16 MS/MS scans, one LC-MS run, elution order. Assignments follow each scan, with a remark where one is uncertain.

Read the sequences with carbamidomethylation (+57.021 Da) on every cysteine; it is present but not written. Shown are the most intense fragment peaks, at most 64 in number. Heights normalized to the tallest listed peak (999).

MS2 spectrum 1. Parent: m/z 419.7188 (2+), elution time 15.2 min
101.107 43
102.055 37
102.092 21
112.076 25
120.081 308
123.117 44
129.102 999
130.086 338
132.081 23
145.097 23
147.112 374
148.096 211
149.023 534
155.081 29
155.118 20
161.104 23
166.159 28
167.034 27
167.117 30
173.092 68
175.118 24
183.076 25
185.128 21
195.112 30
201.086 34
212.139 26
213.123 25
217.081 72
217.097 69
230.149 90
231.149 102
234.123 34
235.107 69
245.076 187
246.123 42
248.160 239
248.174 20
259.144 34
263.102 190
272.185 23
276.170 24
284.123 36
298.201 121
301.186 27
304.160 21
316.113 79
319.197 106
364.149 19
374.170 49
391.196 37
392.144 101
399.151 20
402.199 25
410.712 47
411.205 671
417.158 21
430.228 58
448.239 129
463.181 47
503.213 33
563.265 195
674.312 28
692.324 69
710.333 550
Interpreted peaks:
101.107 a1
102.055 imm(E)
120.081 imm(F)
129.102 y1-18
130.086 y1-17
145.097 AT-28 internal
147.112 y1
155.081 AT-18 internal
173.092 AT internal
183.076 EA-18 internal
201.086 EA internal
217.081 DE-28 internal
230.149 y2-18
235.107 FD-28 internal
245.076 DE internal
248.160 y2
248.174 a2
259.144 b2-17
263.102 FD internal
276.170 b2
301.186 y3-18
316.113 DEA internal
319.197 y3
374.170 b3-17
391.196 b3
392.144 FDE internal
410.712 p-18^2
411.205 p-17^2
417.158 DEAT internal
430.228 y4-18
448.239 y4
463.181 FDEA internal
503.213 b4-17
563.265 y5
674.312 b6-18
692.324 b6
710.333 y6
Top candidate: KFDEATK, 99%
Chemical formula: C37H59N9O13
Bonds covered: 6 of 6

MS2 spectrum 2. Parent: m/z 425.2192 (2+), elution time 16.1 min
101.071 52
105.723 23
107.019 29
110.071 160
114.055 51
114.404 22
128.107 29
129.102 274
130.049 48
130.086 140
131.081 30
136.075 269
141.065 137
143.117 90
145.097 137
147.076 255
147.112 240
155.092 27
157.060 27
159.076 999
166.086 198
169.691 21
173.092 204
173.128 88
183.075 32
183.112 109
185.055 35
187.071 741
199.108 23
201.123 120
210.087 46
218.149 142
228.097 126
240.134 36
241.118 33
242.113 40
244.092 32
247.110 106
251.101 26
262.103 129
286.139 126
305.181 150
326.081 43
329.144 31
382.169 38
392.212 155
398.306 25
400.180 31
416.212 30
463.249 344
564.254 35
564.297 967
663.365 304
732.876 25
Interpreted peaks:
129.102 y1-18
130.086 y1-17
145.097 TA-28 internal
147.112 y1
159.076 a2
173.092 TA internal
187.071 b2
201.123 y2-17
218.149 y2
286.139 b3
305.181 y3
392.212 y4
416.212 p-18^2
463.249 y5
564.297 y6
663.365 y7
Top candidate: DAVTASSAK, 99%
Chemical formula: C34H60N10O15
Bonds covered: 7 of 8

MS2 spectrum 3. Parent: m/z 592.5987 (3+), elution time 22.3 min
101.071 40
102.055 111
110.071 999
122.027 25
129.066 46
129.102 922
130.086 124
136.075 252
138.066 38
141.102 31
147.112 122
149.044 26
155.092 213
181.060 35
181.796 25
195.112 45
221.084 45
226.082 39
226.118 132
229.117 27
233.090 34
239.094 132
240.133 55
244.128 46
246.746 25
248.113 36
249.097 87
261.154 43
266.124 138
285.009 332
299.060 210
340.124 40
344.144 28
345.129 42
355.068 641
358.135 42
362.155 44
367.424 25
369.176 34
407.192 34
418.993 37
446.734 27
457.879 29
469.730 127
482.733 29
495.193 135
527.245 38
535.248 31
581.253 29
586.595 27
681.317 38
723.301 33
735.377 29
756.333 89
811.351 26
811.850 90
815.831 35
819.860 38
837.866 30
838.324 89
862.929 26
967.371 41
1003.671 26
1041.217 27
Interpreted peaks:
101.071 imm(Q)
102.055 imm(E)
110.071 imm(H)
129.102 y1-18
130.086 y1-17
136.075 imm(Y)
147.112 y1
229.117 DL internal
239.094 b4-18^2
244.128 y2-17
248.113 b2-18
249.097 b2-17
261.154 y2
266.124 b2
344.144 DLD internal
358.135 QND internal
362.155 b6^2
407.192 y3-17
469.730 y7^2
495.193 b4
527.245 y8^2
535.248 y4-17
586.595 p-18^3
681.317 y5
723.301 b6
811.351 y13-17^2
819.860 y13^2
838.324 b7
967.371 b8
Top candidate: HQNDLDDEKEQYNK, 99%
Chemical formula: C73H110N22O30
Bonds covered: 9 of 13

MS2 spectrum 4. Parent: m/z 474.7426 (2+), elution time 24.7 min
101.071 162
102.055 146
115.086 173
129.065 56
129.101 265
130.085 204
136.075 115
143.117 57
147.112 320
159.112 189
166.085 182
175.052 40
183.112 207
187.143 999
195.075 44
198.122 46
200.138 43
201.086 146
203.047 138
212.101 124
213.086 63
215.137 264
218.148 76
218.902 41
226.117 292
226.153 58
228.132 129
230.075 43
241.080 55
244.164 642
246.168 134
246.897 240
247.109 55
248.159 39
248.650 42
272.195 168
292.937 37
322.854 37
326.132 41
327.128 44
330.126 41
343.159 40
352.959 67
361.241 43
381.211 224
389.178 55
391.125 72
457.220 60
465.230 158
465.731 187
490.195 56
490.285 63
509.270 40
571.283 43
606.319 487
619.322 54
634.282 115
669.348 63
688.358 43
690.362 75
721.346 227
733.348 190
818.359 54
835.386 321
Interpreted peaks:
101.071 imm(Q)
129.101 y1-18
130.085 y1-17
136.075 imm(Y)
147.112 y1
200.138 a2
218.148 y2
228.132 b2
326.132 b3-17
327.128 NDP internal
343.159 b3
381.211 y3
389.178 PQY internal
465.731 p-18^2
509.270 y4
606.319 y5
721.346 y6
818.359 y7-17
835.386 y7
Top candidate: INDPQYAK, 99%
Chemical formula: C42H65N11O14
Bonds covered: 7 of 7

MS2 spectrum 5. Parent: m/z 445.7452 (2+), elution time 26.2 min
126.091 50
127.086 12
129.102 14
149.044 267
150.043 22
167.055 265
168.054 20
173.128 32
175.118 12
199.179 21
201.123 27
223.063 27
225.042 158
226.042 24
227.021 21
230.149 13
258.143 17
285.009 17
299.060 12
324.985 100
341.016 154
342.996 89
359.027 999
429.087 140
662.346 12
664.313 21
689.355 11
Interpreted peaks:
129.102 y1-18
199.179 a2
664.313 y6
Top candidate: ILEETTGK, 60%

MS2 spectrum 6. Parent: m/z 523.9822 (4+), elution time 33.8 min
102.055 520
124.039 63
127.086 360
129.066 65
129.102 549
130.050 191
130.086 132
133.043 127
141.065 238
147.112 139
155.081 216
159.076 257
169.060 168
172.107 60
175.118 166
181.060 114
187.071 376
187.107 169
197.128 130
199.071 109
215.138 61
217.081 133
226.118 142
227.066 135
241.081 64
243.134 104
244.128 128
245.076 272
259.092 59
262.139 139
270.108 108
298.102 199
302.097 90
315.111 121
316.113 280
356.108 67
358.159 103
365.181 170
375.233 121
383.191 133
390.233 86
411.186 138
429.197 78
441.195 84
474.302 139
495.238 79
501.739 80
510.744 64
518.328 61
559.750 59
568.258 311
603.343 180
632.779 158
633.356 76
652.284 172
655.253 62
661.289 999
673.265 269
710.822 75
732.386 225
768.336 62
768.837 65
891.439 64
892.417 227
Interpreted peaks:
102.055 a1
129.102 y1-18
130.086 y1-17
147.112 y1
159.076 a2
169.060 b2-18
187.071 b2
187.107 y3-17^2
215.138 EI-28 internal
217.081 ED-28 internal
227.066 ED-18 internal
241.081 EE-18 internal
243.134 EI internal
244.128 y2-18
245.076 ED internal
259.092 EE internal
262.139 y2
298.102 b3-18
302.097 GED internal
316.113 b3
358.159 IED internal
390.233 y3
411.186 b4-18
429.197 b4
441.195 y11^3
501.739 y8-18^2
510.744 y8^2
518.328 y4
568.258 y9^2
632.779 y10^2
633.356 y5
652.284 y11-18^2
655.253 b6-18
661.289 y11^2
673.265 b6
710.822 y12^2
768.336 y13^2
768.837 y13^2 isotope
891.439 y7
Top candidate: EGEIEDVGEDEEEDKKDK, 99%
Chemical formula: C84H133N21O41
Bonds covered: 15 of 17
Probable co-eluting peptide: GPCEEVTVR (2+, m/z 523.75): b2 155.081, y1 175.118, b3 315.111, y3 375.233, y4 474.302, y5 603.343, y6 732.386, y7 892.417

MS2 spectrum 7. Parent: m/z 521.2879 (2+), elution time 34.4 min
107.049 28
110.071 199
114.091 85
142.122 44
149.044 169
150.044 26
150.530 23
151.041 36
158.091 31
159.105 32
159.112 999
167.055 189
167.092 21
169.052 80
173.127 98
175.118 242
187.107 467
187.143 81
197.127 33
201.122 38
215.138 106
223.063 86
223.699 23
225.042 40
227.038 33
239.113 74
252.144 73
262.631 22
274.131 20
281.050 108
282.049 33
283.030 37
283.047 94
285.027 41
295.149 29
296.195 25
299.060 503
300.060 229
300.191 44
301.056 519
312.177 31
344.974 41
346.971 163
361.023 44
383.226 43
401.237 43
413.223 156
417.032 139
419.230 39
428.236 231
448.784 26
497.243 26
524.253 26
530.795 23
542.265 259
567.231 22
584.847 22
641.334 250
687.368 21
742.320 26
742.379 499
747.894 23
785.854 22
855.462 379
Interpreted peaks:
110.071 imm(H)
158.091 y1-17
159.112 a2
173.127 TV-28 internal
175.118 y1
187.107 b2
187.143 LT-28 internal
197.127 LT-18 internal
201.122 TV internal
215.138 LT internal
239.113 TH internal
262.631 y4-18^2
295.149 y2-17
300.191 b3
312.177 y2
383.226 b4-18
401.237 b4
413.223 y3
419.230 y7-18^2
428.236 y7^2
524.253 y4-18
542.265 y4
641.334 y5
742.379 y6
855.462 y7
Top candidate: SVLTVETHR, 99%
Chemical formula: C44H76N14O15
Bonds covered: 7 of 8

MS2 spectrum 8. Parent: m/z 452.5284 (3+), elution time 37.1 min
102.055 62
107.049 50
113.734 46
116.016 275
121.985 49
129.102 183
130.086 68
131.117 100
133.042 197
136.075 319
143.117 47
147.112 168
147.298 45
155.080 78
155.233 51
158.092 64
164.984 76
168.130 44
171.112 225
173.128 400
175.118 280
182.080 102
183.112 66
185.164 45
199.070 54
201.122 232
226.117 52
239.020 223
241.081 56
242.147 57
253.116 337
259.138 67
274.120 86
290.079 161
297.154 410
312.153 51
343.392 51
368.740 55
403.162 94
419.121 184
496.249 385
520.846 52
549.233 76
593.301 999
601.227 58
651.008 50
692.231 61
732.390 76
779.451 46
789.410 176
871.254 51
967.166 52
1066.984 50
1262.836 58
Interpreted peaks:
102.055 imm(E)
133.042 imm(C(cam))
136.075 imm(Y)
158.092 y1-17
175.118 y1
226.117 APG internal
259.138 y2-17
274.120 b2
297.154 y5^2
403.162 b3
419.121 CEE internal
496.249 y4
593.301 y5
692.231 b5
Top candidate: LCEECAPGYTR, 99%
Chemical formula: C55H86N16O20S2
Bonds covered: 6 of 10

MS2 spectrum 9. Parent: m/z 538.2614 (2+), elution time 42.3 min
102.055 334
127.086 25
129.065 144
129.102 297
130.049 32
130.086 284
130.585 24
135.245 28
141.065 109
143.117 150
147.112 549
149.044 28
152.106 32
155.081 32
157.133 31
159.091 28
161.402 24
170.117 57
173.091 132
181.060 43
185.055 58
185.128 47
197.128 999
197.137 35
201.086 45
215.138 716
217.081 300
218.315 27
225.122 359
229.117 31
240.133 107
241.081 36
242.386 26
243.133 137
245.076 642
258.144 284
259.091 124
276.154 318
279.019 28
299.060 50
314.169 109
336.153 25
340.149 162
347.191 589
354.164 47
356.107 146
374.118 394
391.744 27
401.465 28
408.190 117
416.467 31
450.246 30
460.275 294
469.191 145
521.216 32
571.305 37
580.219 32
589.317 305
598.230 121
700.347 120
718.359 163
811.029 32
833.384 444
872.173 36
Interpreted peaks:
102.055 a1
129.102 y1-18
130.086 y1-17
147.112 y1
157.133 IA-28 internal
173.091 AE-28 internal
185.128 IA internal
201.086 AE internal
215.138 a2
217.081 DE-28 internal
225.122 b2-18
229.117 LD internal
241.081 EE-18 internal
243.133 b2
245.076 DE internal
258.144 y2-18
259.091 EE internal
276.154 y2
314.169 EIA internal
340.149 b3-18
347.191 y3
356.107 DEE-18 internal
374.118 DEE internal
408.190 y7-18^2
460.275 y4
469.191 b4-18
571.305 y5-18
589.317 y5
598.230 b5-18
700.347 y6-18
718.359 y6
833.384 y7
Top candidate: ELDEEIAEK, 99%
Chemical formula: C45H74N10O20
Bonds covered: 7 of 8

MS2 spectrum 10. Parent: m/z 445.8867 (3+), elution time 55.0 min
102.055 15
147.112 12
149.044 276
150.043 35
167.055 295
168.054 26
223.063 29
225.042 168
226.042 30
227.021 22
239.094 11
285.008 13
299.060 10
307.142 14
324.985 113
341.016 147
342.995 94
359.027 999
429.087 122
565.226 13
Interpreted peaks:
102.055 imm(E)
147.112 y1
307.142 y2
565.226 y4
Top candidate: VSALSAELEECK, 90%
Chemical formula: C55H94N14O22S
Bonds covered: 3 of 11

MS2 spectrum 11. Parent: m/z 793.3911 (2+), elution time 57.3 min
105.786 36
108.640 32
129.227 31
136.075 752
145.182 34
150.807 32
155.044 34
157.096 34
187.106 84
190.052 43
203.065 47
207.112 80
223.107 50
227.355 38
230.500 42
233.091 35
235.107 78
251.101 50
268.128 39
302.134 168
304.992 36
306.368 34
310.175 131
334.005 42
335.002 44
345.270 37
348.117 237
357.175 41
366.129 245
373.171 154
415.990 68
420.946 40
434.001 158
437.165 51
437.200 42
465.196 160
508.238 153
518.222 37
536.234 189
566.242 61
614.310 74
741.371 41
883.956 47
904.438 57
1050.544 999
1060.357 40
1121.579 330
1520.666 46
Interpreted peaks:
136.075 imm(Y)
203.065 SD internal
223.107 a2
233.091 b2-18
251.101 b2
302.134 SDV internal
310.175 y2
348.117 b3-18
357.175 APST internal
366.129 b3
373.171 SDVA internal
437.200 a4
465.196 b4
508.238 a5
518.222 b5-18
536.234 b5
1050.544 y10
1121.579 y11
Top candidate: YSDVAPSTGGELVYK, 90%
Chemical formula: C71H108N16O25
Bonds covered: 5 of 14

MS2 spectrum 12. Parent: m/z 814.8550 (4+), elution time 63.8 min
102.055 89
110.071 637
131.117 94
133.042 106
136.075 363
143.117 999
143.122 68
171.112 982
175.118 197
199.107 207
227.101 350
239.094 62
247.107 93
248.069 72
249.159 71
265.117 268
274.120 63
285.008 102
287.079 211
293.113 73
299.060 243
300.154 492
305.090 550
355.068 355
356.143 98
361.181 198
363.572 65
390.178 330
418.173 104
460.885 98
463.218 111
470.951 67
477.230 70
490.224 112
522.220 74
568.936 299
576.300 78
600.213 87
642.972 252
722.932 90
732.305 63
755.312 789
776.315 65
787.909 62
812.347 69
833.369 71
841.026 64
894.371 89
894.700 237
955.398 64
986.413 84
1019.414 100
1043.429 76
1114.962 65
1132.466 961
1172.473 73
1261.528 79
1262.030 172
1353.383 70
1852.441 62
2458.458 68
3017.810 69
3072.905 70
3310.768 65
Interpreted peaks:
102.055 imm(E)
110.071 imm(H)
133.042 imm(C(cam))
136.075 imm(Y)
143.117 a2
171.112 b2
175.118 y1
199.107 PE-28 internal
227.101 PE internal
248.069 CS internal
265.117 EY-28 internal
274.120 LC internal
287.079 CSG-18 internal
293.113 EY internal
300.154 b3
305.090 CSG internal
356.143 PEE internal
361.181 y3
418.173 LCSG internal
463.218 b4
490.224 y4
522.220 y9^2
576.300 b5
600.213 PEEED internal
755.312 y20^3
776.315 y14^2
841.026 y23^3
894.371 y24^3
894.700 y24^3 isotope
986.413 y26^3
1019.414 y18^2
1043.429 y9
1132.466 y20^2
1172.473 y10
Top candidate: AVEYLCSGIPEEEDLGGHQESAEHEEGER, 90%
Chemical formula: C134H202N38O55S
Bonds covered: 13 of 28

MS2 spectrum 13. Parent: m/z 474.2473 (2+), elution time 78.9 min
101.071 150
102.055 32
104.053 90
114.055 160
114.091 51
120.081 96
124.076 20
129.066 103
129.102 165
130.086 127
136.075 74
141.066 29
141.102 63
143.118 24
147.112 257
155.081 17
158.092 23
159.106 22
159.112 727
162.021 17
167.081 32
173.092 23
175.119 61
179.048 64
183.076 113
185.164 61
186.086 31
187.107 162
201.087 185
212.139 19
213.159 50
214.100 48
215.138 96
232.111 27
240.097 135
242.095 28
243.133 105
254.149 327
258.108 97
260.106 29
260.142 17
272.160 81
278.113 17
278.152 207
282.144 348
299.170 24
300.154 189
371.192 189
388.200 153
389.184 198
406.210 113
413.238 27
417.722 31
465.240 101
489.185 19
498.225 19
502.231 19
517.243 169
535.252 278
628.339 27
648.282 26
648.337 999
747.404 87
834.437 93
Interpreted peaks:
101.071 imm(Q)
102.055 imm(E)
104.053 imm(M)
114.055 b1
129.102 y1-18
130.086 y1-17
147.112 y1
159.112 SV-28 internal
173.092 a2
183.076 b2-18
185.164 VL-28 internal
187.107 SV internal
201.087 b2
213.159 VL internal
215.138 LE-28 internal
232.111 QM-28 internal
240.097 EQ-18 internal
243.133 LE internal
258.108 EQ internal
260.106 QM internal
260.142 y2-18
272.160 a3
278.152 y2
282.144 b3-18
300.154 b3
371.192 LEQ internal
388.200 y3-18
389.184 y3-17
406.210 y3
413.238 b4
417.722 y7^2
465.240 p-18^2
502.231 LEQM internal
517.243 y4-18
535.252 y4
648.337 y5
747.404 y6
834.437 y7
Top candidate: (+42.01)-ASVLEQMK, 99%
Chemical formula: C40H70N10O14S
Bonds covered: 7 of 7

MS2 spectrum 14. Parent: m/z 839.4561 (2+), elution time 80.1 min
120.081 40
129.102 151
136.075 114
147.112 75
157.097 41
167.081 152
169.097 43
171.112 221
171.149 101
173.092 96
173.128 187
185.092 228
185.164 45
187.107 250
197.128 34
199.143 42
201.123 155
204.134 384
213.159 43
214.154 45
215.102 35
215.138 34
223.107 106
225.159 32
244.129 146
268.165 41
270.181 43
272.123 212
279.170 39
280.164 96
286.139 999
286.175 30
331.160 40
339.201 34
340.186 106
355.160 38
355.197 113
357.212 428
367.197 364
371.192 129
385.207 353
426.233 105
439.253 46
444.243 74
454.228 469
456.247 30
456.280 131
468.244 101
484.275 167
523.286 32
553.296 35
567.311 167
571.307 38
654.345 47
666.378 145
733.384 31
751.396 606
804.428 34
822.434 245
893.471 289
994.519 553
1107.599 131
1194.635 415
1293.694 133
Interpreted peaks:
129.102 y1-18
136.075 imm(Y)
147.112 y1
157.097 PS-28 internal
167.081 PS-18 internal
169.097 AP internal
171.112 b2
171.149 VV-28 internal
173.092 TA internal
173.128 SI-28 internal
185.092 PS internal
187.107 y2-17
197.128 IT-18 internal
199.143 VV internal
201.123 SI internal
204.134 y2
215.102 DV internal
215.138 IT internal
244.129 TAA internal
268.165 VVS-18 internal
272.123 GDV internal
286.139 b3
286.175 VVS internal
357.212 a4
367.197 y3
371.192 GDVV internal
385.207 b4
454.228 y4
456.280 a5
484.275 b5
553.296 b6-18
567.311 y5
571.307 b6
654.345 y6
666.378 b7-18
733.384 y7-18
751.396 y7
804.428 y8-18
822.434 y8
893.471 y9
994.519 y10
1107.599 y11
1194.635 y12
1293.694 y13
Top candidate: LGDVVSITAAPSISYGK, 99%
Chemical formula: C75H124N18O25
Bonds covered: 15 of 16

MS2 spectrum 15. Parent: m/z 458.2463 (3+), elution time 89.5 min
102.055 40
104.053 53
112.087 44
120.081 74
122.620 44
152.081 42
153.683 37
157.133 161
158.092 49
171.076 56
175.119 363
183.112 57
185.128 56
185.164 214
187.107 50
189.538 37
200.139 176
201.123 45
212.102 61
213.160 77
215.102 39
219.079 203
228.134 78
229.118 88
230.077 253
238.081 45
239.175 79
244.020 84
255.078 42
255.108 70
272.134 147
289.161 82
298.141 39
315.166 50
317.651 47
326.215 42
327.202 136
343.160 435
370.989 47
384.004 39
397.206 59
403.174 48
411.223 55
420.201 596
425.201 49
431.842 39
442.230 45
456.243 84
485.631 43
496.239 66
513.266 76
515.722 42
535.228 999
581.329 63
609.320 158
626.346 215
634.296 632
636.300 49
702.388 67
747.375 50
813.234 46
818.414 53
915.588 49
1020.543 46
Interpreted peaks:
104.053 imm(M)
112.087 imm(R-17)
157.133 AI-28 internal
158.092 y1-17
175.119 y1
185.128 AI internal
185.164 LV-28 internal
187.107 VD-28 internal
200.139 NL-28 internal
201.123 a2
213.160 LV internal
215.102 VD internal
228.134 NL internal
229.118 b2
230.077 DN internal
272.134 y2-17
289.161 y2
315.166 a3
317.651 y5^2
327.202 NLV internal
343.160 b3
403.174 y3-17
420.201 y3
442.230 DNLV internal
456.243 b4
535.228 y4
609.320 b6-17
626.346 b6
634.296 y5
747.375 y6
818.414 y7
Top candidate: LDNLVAIVDMNR, 99%
Chemical formula: C58H101N17O19S
Bonds covered: 10 of 11

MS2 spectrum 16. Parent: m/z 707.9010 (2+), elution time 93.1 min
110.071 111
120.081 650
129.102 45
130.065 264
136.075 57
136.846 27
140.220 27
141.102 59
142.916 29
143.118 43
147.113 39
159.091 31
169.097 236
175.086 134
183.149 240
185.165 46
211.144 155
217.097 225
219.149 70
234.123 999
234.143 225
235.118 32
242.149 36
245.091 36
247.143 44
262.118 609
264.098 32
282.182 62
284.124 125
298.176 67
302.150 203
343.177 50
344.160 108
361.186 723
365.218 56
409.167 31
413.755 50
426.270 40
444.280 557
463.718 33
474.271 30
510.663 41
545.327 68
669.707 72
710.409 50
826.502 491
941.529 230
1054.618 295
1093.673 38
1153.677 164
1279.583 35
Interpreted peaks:
120.081 imm(F)
129.102 y1-18
141.102 PA-28 internal
147.113 y1
169.097 PA internal
183.149 PL-28 internal
211.144 PL internal
219.149 FV-28 internal
234.123 a2
234.143 y2
245.091 b2-17
247.143 FV internal
262.118 b2
282.182 PAL internal
284.124 DPA internal
298.176 PLS internal
343.177 b3-18
344.160 b3-17
361.186 b3
413.755 y8^2
426.270 y4-18
444.280 y4
474.271 b4
545.327 y5
826.502 y8
941.529 y9
1054.618 y10
1153.677 y11
Top candidate: NFVLDPALTPLSK, 99%
Chemical formula: C66H107N15O19
Bonds covered: 8 of 12

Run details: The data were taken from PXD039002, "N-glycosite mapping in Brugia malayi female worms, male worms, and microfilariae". This one is from Brugia malayi. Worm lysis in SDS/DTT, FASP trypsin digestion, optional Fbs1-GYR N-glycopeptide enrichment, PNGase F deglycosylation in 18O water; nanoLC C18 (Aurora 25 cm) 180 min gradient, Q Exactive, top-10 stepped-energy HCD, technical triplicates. The sample: material: whole worms; time: adult female; treatment: PNGase F deglycosylation in 18O water; extract: total tryptic peptides (no enrichment). Peptides were produced with trypsin as the protease. For these measurements the instrument was Q Exactive and fragmentation was done by HCD.